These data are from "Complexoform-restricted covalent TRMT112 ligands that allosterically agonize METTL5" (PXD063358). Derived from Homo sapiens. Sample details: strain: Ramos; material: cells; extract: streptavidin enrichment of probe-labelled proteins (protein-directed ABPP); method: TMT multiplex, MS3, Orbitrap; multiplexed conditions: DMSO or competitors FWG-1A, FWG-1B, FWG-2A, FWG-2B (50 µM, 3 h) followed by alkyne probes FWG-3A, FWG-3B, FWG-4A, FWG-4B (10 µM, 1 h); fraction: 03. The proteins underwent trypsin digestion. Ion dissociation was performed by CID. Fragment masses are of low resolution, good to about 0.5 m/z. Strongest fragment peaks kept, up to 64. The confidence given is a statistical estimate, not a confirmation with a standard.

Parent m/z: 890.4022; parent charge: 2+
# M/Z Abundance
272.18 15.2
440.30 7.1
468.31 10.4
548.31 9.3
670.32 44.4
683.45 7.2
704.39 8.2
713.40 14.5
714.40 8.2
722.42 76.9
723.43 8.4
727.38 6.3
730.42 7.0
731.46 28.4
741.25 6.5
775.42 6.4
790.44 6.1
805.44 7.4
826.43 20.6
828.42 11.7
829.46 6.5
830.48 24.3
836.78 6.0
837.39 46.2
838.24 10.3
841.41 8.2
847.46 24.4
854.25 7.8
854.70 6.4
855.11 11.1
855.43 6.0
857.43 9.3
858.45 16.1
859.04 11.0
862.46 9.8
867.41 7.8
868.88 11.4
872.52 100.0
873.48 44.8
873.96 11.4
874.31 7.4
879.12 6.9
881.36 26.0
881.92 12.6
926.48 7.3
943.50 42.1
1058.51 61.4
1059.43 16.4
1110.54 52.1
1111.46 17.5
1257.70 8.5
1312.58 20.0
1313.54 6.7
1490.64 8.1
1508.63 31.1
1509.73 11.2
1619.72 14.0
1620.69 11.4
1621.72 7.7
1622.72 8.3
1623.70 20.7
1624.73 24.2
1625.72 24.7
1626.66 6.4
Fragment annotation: y2 272.18, y6 722.42, y7 837.39, y10 1110.54, y12 1312.58, b1 468.31, b3 670.32, b5 828.42, b6 943.50, b7 1058.51, b11 1508.63, y6-H2O 704.39, b6-NH3 926.48, b11-H2O 1490.64, a1 440.30, a4 713.40, prec-H2O^2+ 881.36, b5 M+1 829.46, y7 M+1 838.24, b7 M+1 1059.43, y10 M+1 1111.46, y12 M+1 1313.54, b11 M+1 1509.73
Rank 1: [TMTpro]-YSDASDDSFSEPR
Estimated probability: 0.99
Mods: a TMTpro tag on the N-terminus | Chemical formula: C69[13C]7H111N17[15N]2O30 | Calculated mass: 1778.7920 Da | Mass error: -1.2 ppm | Intensity explained: 48% | Bond coverage: 6 of 12 | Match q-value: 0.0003 | Protein: CTP synthase 2 (CTPS2, Q9NRF8) | Location: 567-579 | Observed mass: 1778.790 Da | Order not fixed by the main ion series: S2-D3, A4-S5, S8-E11, P12-R13